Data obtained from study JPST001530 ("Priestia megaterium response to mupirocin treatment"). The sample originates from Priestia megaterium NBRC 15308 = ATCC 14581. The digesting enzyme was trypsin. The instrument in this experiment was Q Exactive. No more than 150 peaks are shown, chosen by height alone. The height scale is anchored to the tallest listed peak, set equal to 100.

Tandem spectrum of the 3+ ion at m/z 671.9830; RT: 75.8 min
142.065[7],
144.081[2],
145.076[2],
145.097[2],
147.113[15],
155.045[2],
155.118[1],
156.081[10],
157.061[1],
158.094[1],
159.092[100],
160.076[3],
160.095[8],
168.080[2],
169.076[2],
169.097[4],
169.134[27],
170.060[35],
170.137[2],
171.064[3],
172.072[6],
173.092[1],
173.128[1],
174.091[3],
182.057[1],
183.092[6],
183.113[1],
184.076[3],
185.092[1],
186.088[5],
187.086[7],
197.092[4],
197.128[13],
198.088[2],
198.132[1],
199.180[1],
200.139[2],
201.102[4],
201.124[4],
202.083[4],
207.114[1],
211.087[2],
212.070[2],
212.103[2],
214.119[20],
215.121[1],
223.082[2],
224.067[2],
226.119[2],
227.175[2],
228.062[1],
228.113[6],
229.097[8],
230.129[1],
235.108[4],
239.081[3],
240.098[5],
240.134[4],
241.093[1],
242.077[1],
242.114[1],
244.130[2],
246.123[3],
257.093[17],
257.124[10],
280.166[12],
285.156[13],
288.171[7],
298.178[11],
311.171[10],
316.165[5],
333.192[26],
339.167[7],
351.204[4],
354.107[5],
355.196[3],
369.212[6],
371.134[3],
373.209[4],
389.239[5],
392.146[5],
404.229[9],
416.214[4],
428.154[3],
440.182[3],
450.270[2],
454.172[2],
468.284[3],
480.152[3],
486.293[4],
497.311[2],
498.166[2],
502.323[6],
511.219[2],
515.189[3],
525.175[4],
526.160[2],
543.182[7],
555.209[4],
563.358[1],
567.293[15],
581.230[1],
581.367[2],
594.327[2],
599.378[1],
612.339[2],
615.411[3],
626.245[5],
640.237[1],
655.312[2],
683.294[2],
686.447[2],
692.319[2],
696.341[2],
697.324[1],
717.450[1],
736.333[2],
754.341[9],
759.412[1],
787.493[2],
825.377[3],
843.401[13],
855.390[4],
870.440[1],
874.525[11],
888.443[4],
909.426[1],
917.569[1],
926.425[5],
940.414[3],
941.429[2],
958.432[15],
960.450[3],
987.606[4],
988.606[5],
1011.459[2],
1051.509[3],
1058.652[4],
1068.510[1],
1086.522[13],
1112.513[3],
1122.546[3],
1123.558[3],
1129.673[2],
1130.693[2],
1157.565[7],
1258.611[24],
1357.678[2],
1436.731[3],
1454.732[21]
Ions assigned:
147.113  y1
159.092  imm(W)
160.095  imm(W)+i
246.123  a2
280.166  int PVT-H2O
298.178  int PVT
316.165  y2-NH3
333.192  y2
369.212  int PVTA
371.134  b3-NH3
392.146  int DFE
404.229  y3
416.214  int TAKD
428.154  b4-NH3
440.182  int FEY
497.311  int PVTAK
511.219  int FEYA
543.182  b5-NH3
555.209  int DFEY
567.293  y4
612.339  int PVTAKD
640.237  b6-NH3
696.341  y5
843.401  y6
940.414  y7-H2O
958.432  y7
1068.510  y8-H2O
1086.522  y8
1157.565  y9
1258.611  y10
1357.678  y11
1436.731  y12-H2O
1454.732  y12
Suggested sequence: WSNGDPVTAKDFEYAWK
Reliability: confident
Mods: none
Theoretical neutral mass: 2012.9268 Da
Error: +0.2 ppm
Bonds covered: 12 of 16
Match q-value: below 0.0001
Observed mass: 2012.927 Da
Residues the ladder does not order: W1-D5
Probable co-eluting peptide: VNAALSTAILLEK, 2+, precursor 671.90. Ions: b2 214.119, b3 285.156, y3 389.239, y4 502.323, y5 615.411, y6 686.447, y7 787.493, y8 874.525, y9 987.606, y10 1058.652